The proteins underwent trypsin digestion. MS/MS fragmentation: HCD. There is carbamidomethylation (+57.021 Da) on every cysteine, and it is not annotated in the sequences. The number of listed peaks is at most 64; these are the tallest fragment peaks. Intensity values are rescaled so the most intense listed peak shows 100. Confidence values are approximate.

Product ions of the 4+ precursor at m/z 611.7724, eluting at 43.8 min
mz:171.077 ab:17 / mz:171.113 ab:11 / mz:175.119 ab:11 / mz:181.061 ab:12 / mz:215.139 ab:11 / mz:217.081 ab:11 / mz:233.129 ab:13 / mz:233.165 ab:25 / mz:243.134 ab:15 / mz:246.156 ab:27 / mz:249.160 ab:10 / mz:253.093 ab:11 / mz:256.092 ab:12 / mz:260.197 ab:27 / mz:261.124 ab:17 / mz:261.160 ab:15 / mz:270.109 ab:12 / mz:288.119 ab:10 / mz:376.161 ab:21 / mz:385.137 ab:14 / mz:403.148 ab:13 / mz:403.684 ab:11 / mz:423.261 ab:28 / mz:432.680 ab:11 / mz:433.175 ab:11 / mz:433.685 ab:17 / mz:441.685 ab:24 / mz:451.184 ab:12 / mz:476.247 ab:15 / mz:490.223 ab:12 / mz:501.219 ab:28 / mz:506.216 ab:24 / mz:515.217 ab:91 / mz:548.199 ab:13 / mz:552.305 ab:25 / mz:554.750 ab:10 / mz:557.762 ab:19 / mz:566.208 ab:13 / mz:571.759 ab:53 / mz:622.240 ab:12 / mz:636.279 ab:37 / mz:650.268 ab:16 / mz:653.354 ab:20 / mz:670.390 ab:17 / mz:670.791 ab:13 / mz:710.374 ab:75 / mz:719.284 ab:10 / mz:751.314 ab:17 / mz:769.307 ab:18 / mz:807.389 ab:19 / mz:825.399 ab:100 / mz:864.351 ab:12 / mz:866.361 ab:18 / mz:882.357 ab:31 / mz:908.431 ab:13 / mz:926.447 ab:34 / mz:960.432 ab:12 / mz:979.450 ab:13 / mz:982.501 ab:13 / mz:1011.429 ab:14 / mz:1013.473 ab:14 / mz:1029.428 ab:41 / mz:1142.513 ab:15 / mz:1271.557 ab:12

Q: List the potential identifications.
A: YPHDHTMFLECSTDGTEYIK
Certainty: 99%
Competing matches: nothing close

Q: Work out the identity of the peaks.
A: y2 at 260.197, y3 at 423.261, y4 at 552.305, y5 at 653.354, y6 at 710.374, y7 at 825.399, y8 at 926.447, y9 at 1013.473, b2 at 261.124, b5 at 650.268, b6 at 751.314, b6^2 at 376.161, b7 at 882.357, b7^2 at 441.685, b8 at 1029.428, b8^2 at 515.217, b9 at 1142.513, b9^2 at 571.759, b10 at 1271.557, b10^2 at 636.279, y7-18 at 807.389, y8-18 at 908.431, b7-18 at 864.351, b7-18^2 at 432.680, b8-18^2 at 506.216, a2 at 233.129, int(LE-28) at 215.139, int(TD) at 217.081, int(FL-28) at 233.165, int(LE) at 243.134, int(HD) at 253.093, int(FL) at 261.160, int(GTE-18) at 270.109, int(GTE) at 288.119, int(DGTE) at 403.148, int(GTEY) at 451.184

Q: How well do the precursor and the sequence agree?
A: The error is +5.9 ppm, given a calculated m/z of 611.7688.

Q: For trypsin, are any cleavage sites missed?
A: No.

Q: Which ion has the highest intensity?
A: m/z 825.399 is assigned as y7, that is, the last 7 residues (DGTEYIK), charge 1+.